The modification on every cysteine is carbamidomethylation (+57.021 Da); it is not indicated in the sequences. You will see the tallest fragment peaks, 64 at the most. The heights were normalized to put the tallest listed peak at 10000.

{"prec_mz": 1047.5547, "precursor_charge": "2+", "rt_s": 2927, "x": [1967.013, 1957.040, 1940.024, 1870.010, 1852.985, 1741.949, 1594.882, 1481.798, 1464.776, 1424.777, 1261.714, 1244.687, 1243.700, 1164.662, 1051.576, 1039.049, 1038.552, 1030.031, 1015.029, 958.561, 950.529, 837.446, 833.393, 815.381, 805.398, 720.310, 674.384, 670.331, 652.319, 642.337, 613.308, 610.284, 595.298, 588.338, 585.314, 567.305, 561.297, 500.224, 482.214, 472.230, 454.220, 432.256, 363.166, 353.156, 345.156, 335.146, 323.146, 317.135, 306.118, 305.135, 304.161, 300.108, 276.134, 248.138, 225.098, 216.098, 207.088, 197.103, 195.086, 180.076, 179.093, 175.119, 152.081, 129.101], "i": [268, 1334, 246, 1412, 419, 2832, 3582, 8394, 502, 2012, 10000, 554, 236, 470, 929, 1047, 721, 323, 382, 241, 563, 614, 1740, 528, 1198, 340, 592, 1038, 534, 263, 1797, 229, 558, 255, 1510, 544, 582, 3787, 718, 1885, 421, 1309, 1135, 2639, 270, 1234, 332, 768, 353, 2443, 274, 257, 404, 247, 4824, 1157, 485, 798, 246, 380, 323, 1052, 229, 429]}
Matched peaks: {"175.12": "y1", "197.10": "a2", "207.09": "b2-H2O", "216.10": "int(SQ)", "225.10": "b2", "248.14": "int(QF-CO)", "276.13": "int(QF)", "304.16": "y2", "335.15": "b3-H2O", "345.16": "int(SQF-H2O)", "353.16": "b3", "363.17": "int(SQF)", "432.26": "y3", "472.23": "a4", "482.21": "b4-H2O", "500.22": "b4", "561.30": "y4", "585.31": "a5", "588.34": "int(PITLY)", "595.30": "b5-H2O", "613.31": "b5", "642.34": "a6", "652.32": "b6-H2O", "670.33": "b6", "674.38": "y5", "805.40": "a7", "815.38": "b7-H2O", "833.39": "b7", "837.45": "y6", "950.53": "y7", "1038.55": "parent-H2O(2+)", "1039.05": "parent-NH3(2+)", "1051.58": "y8", "1164.66": "y9", "1243.70": "y10-H2O", "1244.69": "y10-NH3", "1261.71": "y10", "1424.78": "y11", "1464.78": "y12-NH3", "1481.80": "y12", "1594.88": "y13", "1741.95": "y14", "1852.99": "y15-NH3", "1870.01": "y15", "1940.02": "y16-NH3", "1957.04": "y16"}
Ranking:
* HSQFLGYPITLYLEKER - about even, 50%
* HSQFIGYPITLYLEKER - about even, 50%
These differ only by I and L, which have the same mass.
Observed mass: 2093.095 Da

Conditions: The biological source of the sample is Homo sapiens. Conditions of this sample: clinical group: histologically normal; time: fetal; material: testis; extract: basic reversed-phase peptide fractionation; method: basic reversed-phase fractionation, LTQ Orbitrap Elite; fraction: 01. Proteolysis: trypsin. Dissociation method: HCD.